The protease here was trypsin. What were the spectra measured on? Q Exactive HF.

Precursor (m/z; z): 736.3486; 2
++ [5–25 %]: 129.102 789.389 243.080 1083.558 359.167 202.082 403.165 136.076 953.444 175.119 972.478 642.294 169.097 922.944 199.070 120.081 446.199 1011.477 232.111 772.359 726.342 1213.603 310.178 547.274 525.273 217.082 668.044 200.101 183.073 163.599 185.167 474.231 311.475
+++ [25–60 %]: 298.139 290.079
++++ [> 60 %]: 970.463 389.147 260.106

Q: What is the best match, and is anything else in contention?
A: {"VC(cam)EIPFNSTNKY": "secure, 99%"}

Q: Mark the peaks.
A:
  120.081 imm(F)
  136.076 imm(Y)
  202.082 internal NS
  232.111 a2
  260.106 b2
  290.079 internal C(cam)E
  310.178 y2
  389.147 b3
  403.165 internal C(cam)EI
  525.273 y4
  726.342 y6
  953.444 y8-17
  970.463 y8
  1083.558 y9

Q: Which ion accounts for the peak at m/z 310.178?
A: m/z 310.178 is labelled y2, which refers to the last 2 residues (KY), charge 1+.

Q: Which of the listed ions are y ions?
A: y2, y4, y6, y8 and y9.

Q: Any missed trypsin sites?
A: 1 skipped, after K11.

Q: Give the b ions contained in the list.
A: b2 and b3.